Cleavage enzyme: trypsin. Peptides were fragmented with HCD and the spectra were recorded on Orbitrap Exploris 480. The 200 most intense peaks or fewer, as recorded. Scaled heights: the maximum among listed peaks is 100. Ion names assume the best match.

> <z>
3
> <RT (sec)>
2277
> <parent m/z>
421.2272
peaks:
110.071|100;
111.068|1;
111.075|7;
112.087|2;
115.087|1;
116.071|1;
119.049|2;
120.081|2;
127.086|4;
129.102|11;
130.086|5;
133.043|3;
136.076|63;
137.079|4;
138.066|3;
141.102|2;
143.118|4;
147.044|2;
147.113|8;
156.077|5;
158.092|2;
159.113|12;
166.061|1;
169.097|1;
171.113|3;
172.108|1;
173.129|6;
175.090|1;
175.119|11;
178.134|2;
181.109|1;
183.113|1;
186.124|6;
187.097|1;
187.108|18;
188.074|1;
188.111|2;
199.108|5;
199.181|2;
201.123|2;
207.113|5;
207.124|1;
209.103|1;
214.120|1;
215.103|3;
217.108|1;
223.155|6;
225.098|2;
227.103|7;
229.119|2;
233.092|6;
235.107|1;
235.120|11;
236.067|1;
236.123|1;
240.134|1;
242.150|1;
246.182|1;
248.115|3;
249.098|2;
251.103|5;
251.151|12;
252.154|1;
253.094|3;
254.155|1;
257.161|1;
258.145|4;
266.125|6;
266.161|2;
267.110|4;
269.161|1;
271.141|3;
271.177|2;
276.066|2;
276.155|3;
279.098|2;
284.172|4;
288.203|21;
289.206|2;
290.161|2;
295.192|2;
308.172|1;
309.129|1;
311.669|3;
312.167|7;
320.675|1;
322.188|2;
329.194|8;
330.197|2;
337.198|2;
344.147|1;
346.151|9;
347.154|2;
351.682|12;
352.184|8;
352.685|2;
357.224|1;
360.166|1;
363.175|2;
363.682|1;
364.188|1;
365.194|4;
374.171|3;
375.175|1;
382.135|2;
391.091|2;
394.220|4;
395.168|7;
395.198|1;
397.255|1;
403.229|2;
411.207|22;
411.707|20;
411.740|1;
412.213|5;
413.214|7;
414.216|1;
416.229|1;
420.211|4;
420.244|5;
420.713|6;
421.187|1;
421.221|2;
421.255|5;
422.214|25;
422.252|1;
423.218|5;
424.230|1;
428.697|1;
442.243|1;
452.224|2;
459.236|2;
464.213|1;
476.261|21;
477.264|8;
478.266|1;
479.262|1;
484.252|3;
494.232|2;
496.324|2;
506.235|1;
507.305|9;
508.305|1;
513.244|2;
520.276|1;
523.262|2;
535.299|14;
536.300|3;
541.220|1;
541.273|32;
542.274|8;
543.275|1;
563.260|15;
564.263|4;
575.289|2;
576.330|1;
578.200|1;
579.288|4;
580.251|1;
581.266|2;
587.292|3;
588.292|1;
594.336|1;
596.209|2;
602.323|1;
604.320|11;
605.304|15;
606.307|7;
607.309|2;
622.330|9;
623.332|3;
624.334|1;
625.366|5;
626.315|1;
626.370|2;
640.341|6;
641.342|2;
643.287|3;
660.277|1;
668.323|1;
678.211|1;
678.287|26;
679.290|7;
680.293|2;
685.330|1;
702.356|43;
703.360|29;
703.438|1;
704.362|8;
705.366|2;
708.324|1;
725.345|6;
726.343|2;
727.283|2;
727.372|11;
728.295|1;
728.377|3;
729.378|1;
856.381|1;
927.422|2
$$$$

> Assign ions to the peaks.
147.11  y1 +K
276.16  y2 +E
413.21  y3 +H
207.11  y3^2
484.25  y4 +A
541.27  y5 +G
271.14  y5^2
640.34  y6 +V
320.68  y6^2
727.37  y7 +S
364.19  y7^2
251.15  b2 +HL
308.17  b3 +G
365.19  b4 +G
535.30  b6 +GI
622.33  b7 +S
311.67  b7^2
129.10  y1-18
130.09  y1-17
258.15  y2-18
523.26  y5-18
290.16  b3-18
604.32  b7-18
416.23  b10-18^2
223.16  a2
337.20  a4
507.31  a6
594.34  a7
266.13  internal GAH
395.17  internal GAHE
110.07  imm. H
111.08  imm. H+i
252.15  b2+i
414.22  y3+i
508.31  a6+i
536.30  b6+i
542.27  y5+i
543.28  y5+2i
623.33  b7+i
624.33  b7+2i
641.34  y6+i
728.38  y7+i
729.38  y7+2i

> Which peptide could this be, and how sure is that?
HLGGGISVGAHEK (0.99)

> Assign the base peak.
It is imm. H at m/z 110.071: the immonium ion of histidine.

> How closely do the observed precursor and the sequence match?
Computed m/z 421.2264, giving +1.8 ppm error.